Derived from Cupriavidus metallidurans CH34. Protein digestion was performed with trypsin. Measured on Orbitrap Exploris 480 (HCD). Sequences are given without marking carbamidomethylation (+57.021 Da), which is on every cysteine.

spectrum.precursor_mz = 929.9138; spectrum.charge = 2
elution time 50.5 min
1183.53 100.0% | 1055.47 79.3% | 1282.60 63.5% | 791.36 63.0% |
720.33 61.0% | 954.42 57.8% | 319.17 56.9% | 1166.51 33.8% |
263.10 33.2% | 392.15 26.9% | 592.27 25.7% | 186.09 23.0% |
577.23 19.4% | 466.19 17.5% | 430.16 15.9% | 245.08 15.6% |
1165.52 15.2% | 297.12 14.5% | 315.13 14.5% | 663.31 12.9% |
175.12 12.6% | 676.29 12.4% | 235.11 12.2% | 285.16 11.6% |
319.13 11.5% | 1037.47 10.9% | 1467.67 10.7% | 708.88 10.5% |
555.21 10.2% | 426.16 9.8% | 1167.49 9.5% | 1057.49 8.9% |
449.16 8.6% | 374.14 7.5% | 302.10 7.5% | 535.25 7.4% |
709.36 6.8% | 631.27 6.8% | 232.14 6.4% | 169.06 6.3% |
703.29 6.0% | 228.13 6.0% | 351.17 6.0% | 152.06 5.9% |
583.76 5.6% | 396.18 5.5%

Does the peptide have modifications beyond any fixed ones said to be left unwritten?
Modifications to report: none.

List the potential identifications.
  FDEGQVQTYAGAGTDSGR: very high, 99%

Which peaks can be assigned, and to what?
175.12 is y1, 186.09 is int. GQ, 228.13 is int. QV, 232.14 is y2, 235.11 is a2, 245.08 is int. DE, 263.10 is b2, 285.16 is int. GQV, 297.12 is int. EGQ-18, 302.10 is int. DEG, 315.13 is int. EGQ, 319.17 is y3, 374.14 is b3-18, 392.15 is b3, 396.18 is y9^2, 430.16 is int. DEGQ, 449.16 is b4, 535.25 is y5, 577.23 is b5, 583.76 is y12-17^2, 592.27 is y6, 663.31 is y7, 676.29 is b6, 703.29 is y8-17, 720.33 is y8, 791.36 is y9, 954.42 is y10, 1037.47 is y11-18, 1055.47 is y11, 1165.52 is y12-18, 1166.51 is y12-17, 1183.53 is y12, 1282.60 is y13, 1467.67 is y15

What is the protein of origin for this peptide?
Uncharacterized protein (Rmet_1925, Q1LM22), residues 133 to 150.

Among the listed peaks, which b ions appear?
b2, b3, b4, b5 and b6.